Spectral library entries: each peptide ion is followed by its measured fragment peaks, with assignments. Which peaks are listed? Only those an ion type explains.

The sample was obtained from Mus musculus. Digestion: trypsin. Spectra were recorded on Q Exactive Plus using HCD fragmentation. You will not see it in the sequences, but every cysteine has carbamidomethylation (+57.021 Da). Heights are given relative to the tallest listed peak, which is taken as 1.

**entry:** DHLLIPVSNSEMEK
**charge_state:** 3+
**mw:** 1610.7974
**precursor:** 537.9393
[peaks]
[592.344 1.00] [b5]
[479.260 0.84] [b4]
[824.343 0.69] [y7]
[366.177 0.62] [b3]
[253.093 0.30] [b2]
[169.133 0.23] [internal-PV-CO]
[623.269 0.18] [y5]
[129.102 0.18] [y1-H2O]
[737.313 0.15] [y6]
[147.112 0.15] [y1]
[407.195 0.13] [y3]
[923.411 0.13] [y8]
[564.349 0.09] [a5]
[130.086 0.09] [y1-NH3]
[225.098 0.09] [a2]
[276.154 0.08] [y2]
[807.322 0.08] [y7-NH3]
[197.128 0.08] [internal-PV]
[510.737 0.08] [y9^2]
[451.265 0.07] [a4]
[202.082 0.07] [internal-SN]
[258.143 0.07] [y2-H2O]
[536.237 0.06] [y4]
[1020.465 0.06] [y9]
[418.155 0.05] [internal-SNSE]
[345.201 0.05] [b6^2]
[501.731 0.05] [y9-H2O^2]
[806.333 0.05] [y7-H2O]
[689.396 0.05] [b6]
[518.228 0.05] [y4-H2O]
[720.291 0.04] [y6-NH3]
[331.124 0.04] [internal-NSE]
[251.150 0.04] [internal-HL]
[461.249 0.03] [b4-H2O]
[348.167 0.03] [b3-H2O]
[240.134 0.03] [b4^2]
Reliability: very strong

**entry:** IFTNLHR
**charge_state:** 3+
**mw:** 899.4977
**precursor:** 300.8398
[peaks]
[86.097 1.00] [imm. L/I]
[120.081 0.28] [imm. F]
[175.118 0.14] [y1]
[539.303 0.11] [y4]
[74.060 0.07] [imm. T]
[640.350 0.07] [y5]
[312.177 0.05] [y2]
[425.260 0.05] [y3]
[221.128 0.05] [internal-FT-CO]
[110.071 0.04] [imm. H]
[228.134 0.03] [internal-NL]
[320.678 0.03] [y5^2]
[200.139 0.02] [internal-NL-CO]
[233.164 0.02] [a2]
[522.277 0.02] [y4-NH3]
[87.056 0.02] [imm. N]
[216.098 0.02] [internal-TN]
[249.122 0.01] [internal-FT]
[112.087 0.01] [imm. R-NH3]
[158.092 0.01] [y1-NH3]
[394.213 0.01] [y6^2]
Reliability: very strong

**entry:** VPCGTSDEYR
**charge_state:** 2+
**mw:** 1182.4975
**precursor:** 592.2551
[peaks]
[542.721 1.00] [y9^2]
[987.380 0.61] [y8]
[827.349 0.59] [y7]
[175.119 0.35] [y1]
[338.181 0.19] [y2]
[467.224 0.16] [y3]
[169.134 0.15] [a2]
[197.128 0.14] [b2]
[136.075 0.13] [imm. Y]
[669.282 0.12] [y5]
[770.328 0.12] [y6]
[102.055 0.11] [imm. E]
[84.045 0.08] [imm. E-H2O]
[1084.430 0.07] [y9]
[485.186 0.07] [y8-H2O^2]
[494.193 0.06] [y8^2]
[533.715 0.05] [y9-H2O^2]
Reliability: very strong

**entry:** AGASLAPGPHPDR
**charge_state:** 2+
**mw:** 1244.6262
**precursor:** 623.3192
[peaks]
[775.383 1.00] [y7]
[110.072 0.34] [imm. H]
[846.418 0.34] [y8]
[175.119 0.34] [y1]
[388.194 0.33] [y7^2]
[86.097 0.23] [imm. L/I]
[382.209 0.23] [b5-H2O]
[601.271 0.16] [internal-PGPHPD]
[387.198 0.14] [y3]
[400.218 0.14] [b5]
[200.102 0.12] [b3]
[269.123 0.07] [b4-H2O]
[173.128 0.07] [internal-SL-CO]
[226.117 0.06] [internal-APG]
[101.071 0.06] [a2]
[372.225 0.05] [a5]
[614.317 0.05] [precursor-H2O^2]
[129.066 0.05] [b2]
[453.246 0.04] [b6-H2O]
[201.122 0.04] [internal-SL]
[615.301 0.04] [precursor-NH3^2+i]
[155.081 0.04] [internal-PG]
[621.311 0.04] [y5]
[614.805 0.04] [precursor-NH3^2]
[216.098 0.04] [internal-GAS]
[159.076 0.03] [internal-AS]
[471.255 0.03] [b6]
Reliability: very strong

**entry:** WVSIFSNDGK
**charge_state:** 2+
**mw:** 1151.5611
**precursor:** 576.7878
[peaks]
[258.160 1.00] [a2]
[867.419 0.72] [y8]
[159.091 0.44] [imm. W]
[667.303 0.39] [y6]
[86.097 0.35] [imm. L/I]
[520.235 0.29] [y5]
[120.081 0.26] [imm. F]
[129.102 0.19] [y1-H2O]
[204.134 0.17] [y2]
[286.154 0.17] [b2]
[201.123 0.15] [internal-SI]
[84.081 0.15] [imm. K-NH3]
[780.386 0.14] [y7]
[966.490 0.12] [y9]
[433.203 0.12] [y4]
[147.112 0.11] [y1]
[319.160 0.10] [y3]
[464.176 0.10] [internal-FSND]
[173.128 0.09] [internal-SI-CO]
[355.176 0.07] [b3-H2O]
[130.086 0.06] [y1-NH3]
[373.186 0.06] [b3]
[850.398 0.05] [y8-NH3]
[650.282 0.05] [y6-NH3]
[849.405 0.05] [y8-H2O]
[416.176 0.04] [y4-NH3]
[503.209 0.04] [y5-NH3]
[348.191 0.04] [internal-SIF]
[235.106 0.03] [internal-FS]
[502.226 0.03] [y5-H2O]
[183.113 0.03] [internal-SI-H2O]
Reliability: very strong

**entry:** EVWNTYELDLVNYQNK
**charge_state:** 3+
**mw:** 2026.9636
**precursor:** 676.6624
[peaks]
[666.319 1.00] [y5]
[765.387 0.61] [y6]
[201.123 0.52] [a2]
[159.091 0.49] [imm. W]
[552.277 0.40] [y4]
[261.155 0.37] [y2]
[229.118 0.32] [b2]
[612.276 0.30] [b5-H2O]
[372.187 0.25] [y3-NH3]
[993.499 0.25] [y8]
[649.291 0.23] [y5-NH3]
[878.475 0.20] [y7]
[630.286 0.19] [b5]
[922.393 0.18] [b7]
[905.370 0.18] [b7-NH3]
[147.112 0.18] [y1]
[389.213 0.16] [y3]
[402.175 0.16] [internal-WNT]
[371.202 0.15] [y3-H2O]
[406.169 0.13] [internal-NYQ]
[775.336 0.12] [b6-H2O]
[904.377 0.11] [b7-H2O]
[521.219 0.11] [internal-YELD]
Reliability: very strong